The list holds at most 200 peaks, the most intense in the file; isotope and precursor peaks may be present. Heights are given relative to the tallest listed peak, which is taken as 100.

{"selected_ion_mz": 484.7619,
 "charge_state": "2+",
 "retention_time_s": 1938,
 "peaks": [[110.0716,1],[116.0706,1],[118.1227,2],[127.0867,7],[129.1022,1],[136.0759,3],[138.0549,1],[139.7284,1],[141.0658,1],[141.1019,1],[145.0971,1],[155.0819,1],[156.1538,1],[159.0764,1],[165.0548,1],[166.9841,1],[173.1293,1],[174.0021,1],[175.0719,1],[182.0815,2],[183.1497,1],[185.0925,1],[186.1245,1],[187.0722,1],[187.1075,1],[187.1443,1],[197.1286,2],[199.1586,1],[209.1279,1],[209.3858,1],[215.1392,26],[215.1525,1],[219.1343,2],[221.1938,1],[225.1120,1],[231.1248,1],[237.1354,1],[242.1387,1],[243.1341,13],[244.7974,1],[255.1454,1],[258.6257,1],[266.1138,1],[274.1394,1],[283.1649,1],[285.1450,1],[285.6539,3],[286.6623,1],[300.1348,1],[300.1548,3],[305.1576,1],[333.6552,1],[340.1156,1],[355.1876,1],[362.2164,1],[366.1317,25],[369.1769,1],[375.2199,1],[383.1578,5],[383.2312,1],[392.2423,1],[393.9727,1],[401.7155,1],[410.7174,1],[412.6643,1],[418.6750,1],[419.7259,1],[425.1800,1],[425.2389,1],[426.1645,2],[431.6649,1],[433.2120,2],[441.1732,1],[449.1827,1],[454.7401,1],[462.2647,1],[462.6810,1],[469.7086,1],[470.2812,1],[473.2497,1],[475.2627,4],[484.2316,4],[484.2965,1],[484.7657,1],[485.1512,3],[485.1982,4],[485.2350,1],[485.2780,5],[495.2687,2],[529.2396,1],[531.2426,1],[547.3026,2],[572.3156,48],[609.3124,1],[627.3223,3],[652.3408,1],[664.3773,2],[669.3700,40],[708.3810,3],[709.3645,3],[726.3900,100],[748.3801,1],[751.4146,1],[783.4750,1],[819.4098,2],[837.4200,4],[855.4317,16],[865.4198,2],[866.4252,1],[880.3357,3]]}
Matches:
1. LEGPPSRNV (confidence 99%)
Monoisotopic mass: 967.5087 Da
Precursor error: +0.6 ppm
Bonds covered: 5 of 8
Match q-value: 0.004
From protein: E3 ubiquitin-protein ligase SHPRH (SHPRH, Q149N8)
Residues: 1214-1222
Taxon: Homo sapiens
Neutral mass: 967.509 Da
Order taken from the database: S6-V9
What each peak is: y4 = 475.2627; y5 = 572.3156; y5(2+) = 286.6623; y6 = 669.3700; y7 = 726.3900; y8 = 855.4317; b2 = 243.1341; b3 = 300.1548; y6-17 = 652.3408; y7-18 = 708.3810; y7-17 = 709.3645; y7-17(2+) = 355.1876; y8-18 = 837.4200; a2 = 215.1392; precursor(2+) = 484.7657; int GP-28 = 127.0867; int GP = 155.0819; int EG-28 = 159.0764; int PS = 185.0925; int EG = 187.0722

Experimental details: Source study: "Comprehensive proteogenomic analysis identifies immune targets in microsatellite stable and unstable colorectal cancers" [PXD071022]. Sample from Homo sapiens. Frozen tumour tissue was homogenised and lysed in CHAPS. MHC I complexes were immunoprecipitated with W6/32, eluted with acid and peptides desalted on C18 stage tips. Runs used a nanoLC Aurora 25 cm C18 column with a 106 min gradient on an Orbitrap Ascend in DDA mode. Experimental condition: material: primary tumor tissue (large intestine); clinical group: mucinous adenocarcinoma; extract: HLA class I peptides (W6/32 immunoprecipitation). No protease was used to prepare these peptides. Which instrument? Orbitrap Ascend.